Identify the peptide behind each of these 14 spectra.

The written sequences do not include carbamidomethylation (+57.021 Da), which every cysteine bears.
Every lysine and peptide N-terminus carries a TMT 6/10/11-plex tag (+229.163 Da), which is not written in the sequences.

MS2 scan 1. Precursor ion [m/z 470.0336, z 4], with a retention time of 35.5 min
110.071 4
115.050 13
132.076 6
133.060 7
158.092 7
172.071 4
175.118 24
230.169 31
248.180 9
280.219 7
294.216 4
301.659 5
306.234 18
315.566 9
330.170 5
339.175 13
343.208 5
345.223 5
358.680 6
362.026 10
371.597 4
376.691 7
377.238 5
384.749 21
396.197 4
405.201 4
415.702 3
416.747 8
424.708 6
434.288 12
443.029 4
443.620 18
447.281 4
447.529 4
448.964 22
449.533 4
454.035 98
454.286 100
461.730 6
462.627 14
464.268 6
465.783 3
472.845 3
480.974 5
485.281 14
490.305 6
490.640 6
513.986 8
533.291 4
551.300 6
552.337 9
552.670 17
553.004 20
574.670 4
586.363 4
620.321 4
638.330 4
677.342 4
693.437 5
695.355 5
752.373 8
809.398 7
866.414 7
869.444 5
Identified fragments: 158.092 y1-NH3, 175.118 y1, 230.169 intact tag, 294.216 b1^2, 315.566 b2^3, 345.223 y3, 371.597 b4^3, 443.620 b6^3, 454.035 prec-CH4SO^4, 454.286 prec-CH4SO^4 M+1, 462.627 b7^3, 465.783 prec-NH3^4, 472.845 b2^2, 485.281 y5-CH4SO, 693.437 b7^2, 869.444 y9-CH4SO
Peptide call: KKPATDGM[Oxidation]AVR
Match confidence: very likely, 90%
Modified residues: oxidation on M8
Precursor mass error: -6.4 ppm
Intensity explained: 49%
Measured neutral mass: 1876.105 Da

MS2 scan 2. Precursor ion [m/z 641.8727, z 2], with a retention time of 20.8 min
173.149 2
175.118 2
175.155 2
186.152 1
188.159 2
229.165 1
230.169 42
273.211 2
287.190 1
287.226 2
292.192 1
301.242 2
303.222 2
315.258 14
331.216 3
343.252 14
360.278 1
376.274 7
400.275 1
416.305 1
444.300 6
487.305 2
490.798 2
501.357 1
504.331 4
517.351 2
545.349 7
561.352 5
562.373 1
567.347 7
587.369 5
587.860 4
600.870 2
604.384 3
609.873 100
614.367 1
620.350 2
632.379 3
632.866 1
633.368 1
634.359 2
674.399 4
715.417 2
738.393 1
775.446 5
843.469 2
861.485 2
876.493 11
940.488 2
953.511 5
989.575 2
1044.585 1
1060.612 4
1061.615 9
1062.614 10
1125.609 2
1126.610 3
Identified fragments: 230.169 intact tag, 315.258 a1, 343.252 b1, 376.274 y1, 416.305 a2, 444.300 b2, 487.305 y2-NH3, 504.331 y2, 517.351 a3, 545.349 b3, 587.369 y3-CH4SO, 604.384 a4, 609.873 prec-CH4SO^2, 614.367 b4-H2O, 632.379 b4, 632.866 prec-H2O^2, 633.368 prec-H2O^2 M+1, 674.399 y4-CH4SO, 715.417 b5-CH4SO, 738.393 y4, 775.446 y5-CH4SO, 843.469 b6-CH4SO, 876.493 y6-CH4SO, 940.488 y6
Peptide call: ITTSM[Oxidation]QK
Match confidence: near certain, 99%
Modified residues: oxidation on M5
Precursor mass error: -4.7 ppm
Intensity explained: 72%
Measured neutral mass: 1281.731 Da

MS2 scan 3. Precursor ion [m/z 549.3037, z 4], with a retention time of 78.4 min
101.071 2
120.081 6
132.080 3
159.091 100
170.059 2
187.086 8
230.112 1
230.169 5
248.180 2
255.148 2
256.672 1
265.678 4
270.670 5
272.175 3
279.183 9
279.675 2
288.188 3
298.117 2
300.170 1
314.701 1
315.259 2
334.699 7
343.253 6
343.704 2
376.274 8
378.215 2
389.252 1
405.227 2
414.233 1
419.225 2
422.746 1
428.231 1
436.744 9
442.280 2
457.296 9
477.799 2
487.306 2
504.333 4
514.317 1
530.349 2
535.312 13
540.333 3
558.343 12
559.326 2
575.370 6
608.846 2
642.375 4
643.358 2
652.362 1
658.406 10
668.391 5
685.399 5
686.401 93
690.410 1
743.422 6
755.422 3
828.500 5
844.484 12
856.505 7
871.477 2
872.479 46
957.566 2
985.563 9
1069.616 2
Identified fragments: 101.071 immonium Q, 120.081 immonium F, 159.091 immonium W, 230.169 intact tag, 314.701 b3^2, 376.274 y1, 442.280 b6^2, 477.799 b7^2, 487.306 y2-NH3, 504.333 y2, 535.312 b8^2, 608.846 b9^2, 643.358 b10-H2O^2, 652.362 b10^2, 690.410 y3, 1069.616 b8
Peptide call: RLEALAADFSSNWQK
Match confidence: near certain, 98%
Modified residues: only the fixed ones
Precursor mass error: -4.1 ppm
Intensity explained: 32%
Measured neutral mass: 2193.186 Da

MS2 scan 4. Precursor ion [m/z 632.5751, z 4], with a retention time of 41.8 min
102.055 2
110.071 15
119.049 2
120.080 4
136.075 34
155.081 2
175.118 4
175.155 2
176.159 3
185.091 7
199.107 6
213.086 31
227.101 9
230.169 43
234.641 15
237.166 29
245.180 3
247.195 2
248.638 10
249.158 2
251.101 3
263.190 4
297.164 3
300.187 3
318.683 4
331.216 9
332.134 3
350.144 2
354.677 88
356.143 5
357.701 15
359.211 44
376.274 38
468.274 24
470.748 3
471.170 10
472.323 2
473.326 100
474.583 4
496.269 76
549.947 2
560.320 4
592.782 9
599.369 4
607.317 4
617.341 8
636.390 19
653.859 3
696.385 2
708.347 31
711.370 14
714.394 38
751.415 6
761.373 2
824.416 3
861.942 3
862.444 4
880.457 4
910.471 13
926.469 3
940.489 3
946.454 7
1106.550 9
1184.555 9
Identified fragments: 102.055 immonium E, 110.071 immonium H, 136.075 immonium Y, 155.081 int(PG), 185.091 int(PD-CO), 199.107 int(PE-CO), 213.086 int(PD), 227.101 int(PE), 230.169 intact tag, 237.166 y2^2, 248.638 b2^2, 297.164 b3^2, 331.216 a1, 350.144 int(HPD), 354.677 b4^2, 356.143 int(PEE), 359.211 b1, 376.274 y1, 468.274 a2, 471.170 int(DPEE), 473.326 y2, 474.583 b9^3, 496.269 b2, 549.947 b11^3, 560.320 int(SKD), 599.369 int(PGSK), 607.317 y12^3, 617.341 int(GSKD), 636.390 y3, 653.859 b8^2, 708.347 b4, 711.370 b9^2, 714.394 int(PGSKD), 751.415 y4, 824.416 b11^2, 861.942 y11^2, 862.444 y5-H2O, 880.457 y5, 910.471 y12^2, 946.454 b13^2, 1106.550 y7
Peptide call: EHPDPGSKDPEEDYPK
Match confidence: near certain, 99%
Modified residues: only the fixed ones
Precursor mass error: -5.3 ppm
Intensity explained: 88%
Measured neutral mass: 2526.271 Da

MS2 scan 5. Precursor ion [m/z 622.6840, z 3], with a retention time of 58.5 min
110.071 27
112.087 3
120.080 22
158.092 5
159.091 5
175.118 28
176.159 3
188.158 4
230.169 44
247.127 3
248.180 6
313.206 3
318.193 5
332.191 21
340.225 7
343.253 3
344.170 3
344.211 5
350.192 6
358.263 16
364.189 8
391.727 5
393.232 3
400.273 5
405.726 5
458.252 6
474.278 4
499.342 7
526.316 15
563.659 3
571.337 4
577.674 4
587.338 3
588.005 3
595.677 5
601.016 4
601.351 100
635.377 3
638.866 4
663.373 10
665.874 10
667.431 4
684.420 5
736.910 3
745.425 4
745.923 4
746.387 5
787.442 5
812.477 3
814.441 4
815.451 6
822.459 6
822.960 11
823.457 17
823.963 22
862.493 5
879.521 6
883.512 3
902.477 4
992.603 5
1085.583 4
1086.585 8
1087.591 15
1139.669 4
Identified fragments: 110.071 immonium H, 112.087 immonium R-NH3, 120.080 immonium F, 158.092 y1-NH3, 175.118 y1, 230.169 intact tag, 340.225 y3^2, 364.189 b4^2, 526.316 b3-CH4SO, 601.351 prec-CH4SO^3, 638.866 y8^2, 663.373 b4-CH4SO, 736.910 y10-NH3^2, 745.425 y10^2, 745.923 y10^2 M+1, 862.493 y5-NH3, 879.521 y5, 992.603 y6, 1139.669 y7
Peptide call: M[Oxidation]VNHFIAEFKR
Match confidence: near certain, 99%
Modified residues: oxidation on M1
Precursor mass error: -4.6 ppm
Intensity explained: 52%
Measured neutral mass: 1865.030 Da

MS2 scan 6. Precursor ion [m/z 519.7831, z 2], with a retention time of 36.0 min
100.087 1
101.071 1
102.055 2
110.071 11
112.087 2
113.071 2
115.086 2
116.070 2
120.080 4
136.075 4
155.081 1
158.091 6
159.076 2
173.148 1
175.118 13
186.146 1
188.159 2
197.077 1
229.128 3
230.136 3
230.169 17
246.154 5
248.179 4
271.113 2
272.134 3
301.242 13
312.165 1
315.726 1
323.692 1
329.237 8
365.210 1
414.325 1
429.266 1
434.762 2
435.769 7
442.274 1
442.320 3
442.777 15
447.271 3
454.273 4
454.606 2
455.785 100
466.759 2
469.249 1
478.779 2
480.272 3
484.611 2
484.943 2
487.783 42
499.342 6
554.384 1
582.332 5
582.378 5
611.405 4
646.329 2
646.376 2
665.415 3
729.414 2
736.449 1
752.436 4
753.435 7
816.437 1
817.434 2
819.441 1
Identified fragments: 112.087 immonium R-NH3, 158.091 y1-NH3, 175.118 y1, 229.128 y2-NH3, 230.169 intact tag, 246.154 y2, 301.242 a1, 329.237 b1, 414.325 a2, 442.320 b2, 487.783 prec-CH4SO^2, 499.342 b3, 582.378 b4-CH4SO, 646.329 y6-CH4SO, 646.376 b4, 729.414 b5-CH4SO
Peptide call: VLGM[Oxidation]M[Oxidation]AR
Match confidence: near certain, 99%
Modified residues: oxidation on M4 and oxidation on M5
Precursor mass error: -4.6 ppm
Intensity explained: 36%
Measured neutral mass: 1037.552 Da

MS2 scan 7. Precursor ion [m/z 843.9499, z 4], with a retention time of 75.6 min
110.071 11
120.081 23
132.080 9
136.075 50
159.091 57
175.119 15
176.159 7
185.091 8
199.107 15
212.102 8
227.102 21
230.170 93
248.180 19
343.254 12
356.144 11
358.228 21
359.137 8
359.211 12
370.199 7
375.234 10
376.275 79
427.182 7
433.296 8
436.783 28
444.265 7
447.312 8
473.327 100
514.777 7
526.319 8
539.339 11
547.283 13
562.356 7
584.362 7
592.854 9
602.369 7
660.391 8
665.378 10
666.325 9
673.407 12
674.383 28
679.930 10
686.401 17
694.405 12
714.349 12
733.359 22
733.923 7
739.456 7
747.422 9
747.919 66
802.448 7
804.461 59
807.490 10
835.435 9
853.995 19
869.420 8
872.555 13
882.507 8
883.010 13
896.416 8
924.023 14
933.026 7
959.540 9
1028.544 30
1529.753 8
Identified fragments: 120.081 immonium F, 136.075 immonium Y, 199.107 int(PE-CO), 212.102 int(PN), 227.102 int(PE), 230.170 intact tag, 343.254 b1, 356.144 int(PEE), 376.275 y1, 427.182 int(PEEA), 436.783 b4^2, 473.327 y2, 514.777 y7^2, 584.362 y3-H2O, 592.854 b7^2, 602.369 y3, 665.378 b8-H2O^2, 673.407 y4, 674.383 b8^2, 747.919 b9^2, 802.448 y5, 804.461 b10^2, 853.995 b11^2, 872.555 b4, 882.507 b12^2, 883.010 b12^2 M+1, 924.023 b13-H2O^2, 933.026 b13^2, 959.540 b14-H2O^2, 1028.544 y7
Peptide call: LGKDPNTYFIVGTAM[Oxidation]VYPEEAEPK
Match confidence: near certain, 99%
Modified residues: oxidation on M15
Precursor mass error: -6.7 ppm
Intensity explained: 66%
Measured neutral mass: 3371.770 Da

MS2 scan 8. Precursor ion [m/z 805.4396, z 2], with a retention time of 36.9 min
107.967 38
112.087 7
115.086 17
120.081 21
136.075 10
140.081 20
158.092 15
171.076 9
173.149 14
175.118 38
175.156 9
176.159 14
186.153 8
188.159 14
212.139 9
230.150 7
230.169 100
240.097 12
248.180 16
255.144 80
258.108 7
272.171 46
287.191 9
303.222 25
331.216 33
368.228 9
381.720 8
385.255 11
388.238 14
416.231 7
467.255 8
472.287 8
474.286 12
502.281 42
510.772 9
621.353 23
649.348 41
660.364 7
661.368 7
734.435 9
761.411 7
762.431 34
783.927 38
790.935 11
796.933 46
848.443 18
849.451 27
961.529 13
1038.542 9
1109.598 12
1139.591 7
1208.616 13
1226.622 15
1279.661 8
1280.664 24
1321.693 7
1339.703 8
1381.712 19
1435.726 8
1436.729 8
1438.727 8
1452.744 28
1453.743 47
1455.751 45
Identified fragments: 112.087 immonium R-NH3, 120.081 immonium F, 158.092 y1-NH3, 175.118 y1, 230.169 intact tag, 255.144 y2-NH3, 272.171 y2, 303.222 a1, 331.216 b1, 368.228 y3-NH3, 385.255 y3, 388.238 b2, 472.287 y4, 474.286 a3, 502.281 b3, 621.353 a4, 649.348 b4, 660.364 y6, 734.435 a5, 761.411 y7, 762.431 b5, 848.443 y8, 961.529 y9, 1279.661 y12
Peptide call: TGNFISTSTSLPR
Match confidence: near certain, 99%
Modified residues: only the fixed ones
Precursor mass error: -1.7 ppm
Intensity explained: 50%
Measured neutral mass: 1608.865 Da

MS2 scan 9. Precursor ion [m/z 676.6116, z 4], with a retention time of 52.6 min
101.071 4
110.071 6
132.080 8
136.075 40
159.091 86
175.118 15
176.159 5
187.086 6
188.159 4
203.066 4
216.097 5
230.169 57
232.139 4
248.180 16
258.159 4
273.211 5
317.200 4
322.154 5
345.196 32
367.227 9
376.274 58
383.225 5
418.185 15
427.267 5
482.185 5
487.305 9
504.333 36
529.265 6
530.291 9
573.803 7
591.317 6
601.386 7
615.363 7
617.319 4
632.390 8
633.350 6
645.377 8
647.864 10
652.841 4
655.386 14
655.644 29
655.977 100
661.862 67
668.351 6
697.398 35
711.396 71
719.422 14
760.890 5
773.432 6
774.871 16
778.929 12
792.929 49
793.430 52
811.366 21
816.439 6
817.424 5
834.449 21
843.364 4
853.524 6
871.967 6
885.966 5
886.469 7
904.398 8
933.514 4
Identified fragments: 101.071 immonium Q, 110.071 immonium H, 136.075 immonium Y, 159.091 immonium W, 203.066 int(DS), 216.097 int(SQ), 230.169 intact tag, 367.227 b1, 376.274 y1, 427.267 b3^2, 487.305 y2-NH3, 504.333 y2, 615.363 y3-NH3, 632.390 y3, 633.350 b9^2, 661.862 b10^2, 711.396 b11^2, 719.422 y4, 792.929 b12^2, 793.430 b12^2 M+1, 816.439 y5-H2O, 817.424 y5-NH3, 834.449 y5, 853.524 b3, 885.966 b13^2, 886.469 b13^2 M+1, 933.514 y6
Peptide call: HKEPSGGGGGVYWVDSQQK
Match confidence: near certain, 99%
Modified residues: only the fixed ones
Precursor mass error: -7.8 ppm
Intensity explained: 59%
Measured neutral mass: 2702.417 Da

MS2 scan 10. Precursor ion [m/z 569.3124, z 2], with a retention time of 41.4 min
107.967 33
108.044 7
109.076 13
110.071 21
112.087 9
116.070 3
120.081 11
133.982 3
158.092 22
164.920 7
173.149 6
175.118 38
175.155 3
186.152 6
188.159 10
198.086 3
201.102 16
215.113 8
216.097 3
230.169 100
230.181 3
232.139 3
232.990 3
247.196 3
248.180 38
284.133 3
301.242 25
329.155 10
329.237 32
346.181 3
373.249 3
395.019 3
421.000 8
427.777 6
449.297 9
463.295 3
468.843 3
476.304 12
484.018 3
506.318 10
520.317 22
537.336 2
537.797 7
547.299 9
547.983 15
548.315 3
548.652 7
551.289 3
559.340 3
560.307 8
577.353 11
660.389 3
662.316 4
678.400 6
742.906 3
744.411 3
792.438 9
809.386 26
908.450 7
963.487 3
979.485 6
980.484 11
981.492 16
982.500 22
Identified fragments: 112.087 immonium R-NH3, 120.081 immonium F, 158.092 y1-NH3, 175.118 y1, 215.113 y2-NH3, 230.169 intact tag, 232.139 y2, 301.242 a1, 329.155 y3-NH3, 329.237 b1, 346.181 y3, 476.304 b2, 559.340 b3-H2O, 560.307 prec-H2O^2, 577.353 b3, 660.389 b4-H2O, 662.316 y6, 678.400 b4, 792.438 b5, 809.386 y7
Peptide call: VFTTNNGR
Match confidence: near certain, 99%
Modified residues: only the fixed ones
Precursor mass error: -3.4 ppm
Intensity explained: 48%
Measured neutral mass: 1136.610 Da

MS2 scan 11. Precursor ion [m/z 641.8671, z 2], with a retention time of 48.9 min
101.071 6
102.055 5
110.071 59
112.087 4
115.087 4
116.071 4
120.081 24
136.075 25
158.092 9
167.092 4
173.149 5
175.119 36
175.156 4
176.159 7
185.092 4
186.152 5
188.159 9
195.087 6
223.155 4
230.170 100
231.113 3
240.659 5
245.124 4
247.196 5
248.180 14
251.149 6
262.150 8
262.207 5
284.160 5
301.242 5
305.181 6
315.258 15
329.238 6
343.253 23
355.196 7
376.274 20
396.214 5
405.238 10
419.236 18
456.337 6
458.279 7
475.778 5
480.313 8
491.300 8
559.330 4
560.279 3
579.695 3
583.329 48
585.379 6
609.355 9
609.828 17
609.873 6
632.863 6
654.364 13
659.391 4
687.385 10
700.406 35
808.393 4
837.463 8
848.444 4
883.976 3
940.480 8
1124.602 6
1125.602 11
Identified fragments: 102.055 immonium E, 110.071 immonium H, 112.087 immonium R-NH3, 158.092 y1-NH3, 175.119 y1, 230.170 intact tag, 245.124 y2-NH3, 262.150 y2, 315.258 a1, 343.253 b1, 419.236 b5^2, 456.337 b2, 475.778 b6^2, 583.329 y5, 585.379 b3, 632.863 prec-H2O^2, 700.406 b4, 837.463 b5, 940.480 y8
Peptide call: IIEDHLASR
Match confidence: near certain, 99%
Modified residues: only the fixed ones
Precursor mass error: -3.7 ppm
Intensity explained: 55%
Measured neutral mass: 1281.720 Da

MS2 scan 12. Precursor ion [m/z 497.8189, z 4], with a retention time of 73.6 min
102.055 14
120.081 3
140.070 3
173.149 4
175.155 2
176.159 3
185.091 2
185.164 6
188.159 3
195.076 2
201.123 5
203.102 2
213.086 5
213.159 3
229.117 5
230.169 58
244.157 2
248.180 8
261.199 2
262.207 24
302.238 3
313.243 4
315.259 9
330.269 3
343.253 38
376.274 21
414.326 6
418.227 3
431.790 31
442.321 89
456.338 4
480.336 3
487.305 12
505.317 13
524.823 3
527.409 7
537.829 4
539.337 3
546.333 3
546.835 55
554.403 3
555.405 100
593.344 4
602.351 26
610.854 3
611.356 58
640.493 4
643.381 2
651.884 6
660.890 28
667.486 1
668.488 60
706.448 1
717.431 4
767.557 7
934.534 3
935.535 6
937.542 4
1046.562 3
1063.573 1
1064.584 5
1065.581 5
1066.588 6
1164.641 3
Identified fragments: 102.055 immonium E, 185.164 int(VI-CO), 201.123 int(VE-CO), 213.159 int(VI), 229.117 int(VE), 230.169 intact tag, 244.157 y2-H2O^2, 315.259 a1, 343.253 b1, 376.274 y1, 414.326 a2, 431.790 y3^2, 442.321 b2, 487.305 y2-H2O, 505.317 y2, 527.409 a3, 537.829 y5-H2O^2, 546.835 y5^2, 555.405 b3, 602.351 y6-H2O^2, 611.356 y6^2, 640.493 a4, 651.884 y7-H2O^2, 660.890 y7^2, 668.488 b4, 717.431 y8^2, 767.557 b5
Peptide call: LVILVETEKEK
Match confidence: near certain, 99%
Modified residues: only the fixed ones
Precursor mass error: -3.7 ppm
Intensity explained: 83%
Measured neutral mass: 1987.246 Da

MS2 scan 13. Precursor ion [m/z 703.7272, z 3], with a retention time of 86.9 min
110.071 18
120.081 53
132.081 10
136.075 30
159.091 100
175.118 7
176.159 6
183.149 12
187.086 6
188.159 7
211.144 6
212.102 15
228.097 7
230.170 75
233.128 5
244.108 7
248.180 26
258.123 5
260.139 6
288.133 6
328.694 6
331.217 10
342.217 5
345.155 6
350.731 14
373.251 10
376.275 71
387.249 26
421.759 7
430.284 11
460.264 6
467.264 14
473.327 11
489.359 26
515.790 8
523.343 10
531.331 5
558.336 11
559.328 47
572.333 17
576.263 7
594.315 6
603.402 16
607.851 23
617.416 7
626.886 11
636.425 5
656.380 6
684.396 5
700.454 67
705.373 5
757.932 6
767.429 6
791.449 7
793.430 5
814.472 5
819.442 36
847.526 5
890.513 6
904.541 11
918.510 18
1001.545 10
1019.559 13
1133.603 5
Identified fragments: 120.081 immonium F, 136.075 immonium Y, 159.091 immonium W, 212.102 int(PN), 230.170 intact tag, 244.108 int(WG), 260.139 int(TW-CO), 288.133 int(TW), 331.217 b1, 342.217 y4-NH3^2, 345.155 int(TWG), 350.731 y4^2, 376.275 y1, 430.284 b2, 489.359 y2, 531.331 a3, 559.328 b3, 603.402 y3, 656.380 b4, 700.454 y4, 791.449 a5, 819.442 b5, 847.526 y5, 890.513 a6, 904.541 y6, 918.510 b6, 1001.545 b7-H2O, 1019.559 b7
Peptide call: TVEPYVTWGFPNLK
Match confidence: near certain, 99%
Modified residues: only the fixed ones
Precursor mass error: -5.4 ppm
Intensity explained: 67%
Measured neutral mass: 2108.160 Da

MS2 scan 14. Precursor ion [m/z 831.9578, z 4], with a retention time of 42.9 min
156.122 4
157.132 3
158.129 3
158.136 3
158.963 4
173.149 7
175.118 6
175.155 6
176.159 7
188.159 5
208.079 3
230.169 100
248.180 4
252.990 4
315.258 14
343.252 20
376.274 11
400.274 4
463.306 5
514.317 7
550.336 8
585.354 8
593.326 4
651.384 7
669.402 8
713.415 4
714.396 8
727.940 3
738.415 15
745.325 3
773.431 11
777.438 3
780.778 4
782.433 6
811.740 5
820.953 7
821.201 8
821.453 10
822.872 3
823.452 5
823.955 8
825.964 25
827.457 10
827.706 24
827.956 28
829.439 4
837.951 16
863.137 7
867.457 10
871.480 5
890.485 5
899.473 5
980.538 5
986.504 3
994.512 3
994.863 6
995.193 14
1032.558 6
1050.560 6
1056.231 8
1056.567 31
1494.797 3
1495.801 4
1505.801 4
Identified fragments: 230.169 intact tag, 315.258 a1, 343.252 b1, 376.274 y1, 400.274 b2, 463.306 y2, 514.317 b3, 550.336 y3, 585.354 b4, 651.384 y4, 669.402 y8^2, 714.396 b5, 738.415 y5, 773.431 b11^2, 777.438 y10^2, 782.433 b16^3, 825.964 y11^2, 827.457 prec-H2O^4, 827.706 prec-NH3^4, 827.956 prec-NH3^4 M+1, 829.439 b12-NH3^2, 837.951 b12^2, 863.137 b18^3, 867.457 y6, 871.480 a7, 890.485 y12^2, 899.473 b7, 980.538 y7, 986.504 b8, 994.512 b15^2, 994.863 y22^3, 995.193 y22^3 M+1
Peptide call: IGNAENASTTKEPSEKLESTSSK
Match confidence: near certain, 99%
Modified residues: only the fixed ones
Precursor mass error: -6.3 ppm
Intensity explained: 68%
Measured neutral mass: 3323.802 Da

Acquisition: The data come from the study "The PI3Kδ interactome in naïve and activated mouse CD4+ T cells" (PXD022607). Species sampled: Mus musculus. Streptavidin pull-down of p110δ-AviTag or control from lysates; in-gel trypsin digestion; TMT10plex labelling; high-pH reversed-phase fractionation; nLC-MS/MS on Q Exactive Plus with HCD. The sample: material: CD4+ T cell blasts; extract: streptavidin affinity purification; mixed: p110δ-AviTag vs control pull-down, unstimulated vs TCR-stimulated. The proteins had been digested by trypsin. Data were collected with HCD fragmentation on Q Exactive Plus.